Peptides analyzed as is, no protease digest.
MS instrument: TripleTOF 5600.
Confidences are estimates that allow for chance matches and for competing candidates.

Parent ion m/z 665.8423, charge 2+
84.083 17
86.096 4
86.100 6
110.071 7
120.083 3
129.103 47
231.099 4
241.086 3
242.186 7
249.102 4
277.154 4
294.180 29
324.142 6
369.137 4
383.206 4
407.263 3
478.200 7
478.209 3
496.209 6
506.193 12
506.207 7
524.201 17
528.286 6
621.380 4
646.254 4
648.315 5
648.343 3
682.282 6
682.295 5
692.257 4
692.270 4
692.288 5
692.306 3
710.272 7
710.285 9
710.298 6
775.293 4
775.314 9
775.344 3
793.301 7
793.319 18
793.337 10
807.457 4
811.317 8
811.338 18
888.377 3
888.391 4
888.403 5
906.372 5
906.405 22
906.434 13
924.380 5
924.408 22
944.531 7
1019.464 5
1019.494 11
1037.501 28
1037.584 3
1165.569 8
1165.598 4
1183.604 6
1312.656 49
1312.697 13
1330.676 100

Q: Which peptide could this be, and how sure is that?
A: EEQHWTLLKF [near certain, 99%]

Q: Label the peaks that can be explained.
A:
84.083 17 imm. K-NH3
86.096 4 imm. L/I
86.100 6 ?
110.071 7 imm. H
120.083 3 imm. F
129.103 47 ?
231.099 4 a2
241.086 3 b2-H2O
242.186 7 ?
249.102 4 ?
277.154 4 y2-NH3
294.180 29 y2
324.142 6 ?
369.137 4 b3-H2O
383.206 4 ?
407.263 3 y3
478.200 7 ?
478.209 3 ?
496.209 6 a4
506.193 12 b4-H2O
506.207 7 ?
524.201 17 b4
528.286 6 y8-NH3^2+
621.380 4 y5
646.254 4 ?
648.315 5 ?
648.343 3 ?
682.282 6 ?
682.295 5 a5
692.257 4 ?
692.270 4 b5-H2O
692.288 5 ?
692.306 3 ?
710.272 7 ?
710.285 9 b5
710.298 6 ?
775.293 4 ?
775.314 9 ?
775.344 3 ?
793.301 7 ?
793.319 18 b6-H2O
793.337 10 ?
807.457 4 y6
811.317 8 ?
811.338 18 b6
888.377 3 ?
888.391 4 ?
888.403 5 ?
906.372 5 ?
906.405 22 b7-H2O
906.434 13 ?
924.380 5 ?
924.408 22 b7
944.531 7 y7
1019.464 5 ?
1019.494 11 b8-H2O
1037.501 28 b8
1037.584 3 ?
1165.569 8 ?
1165.598 4 b9
1183.604 6 y9-H2O
1312.656 49 ?
1312.697 13 ?
1330.676 100 p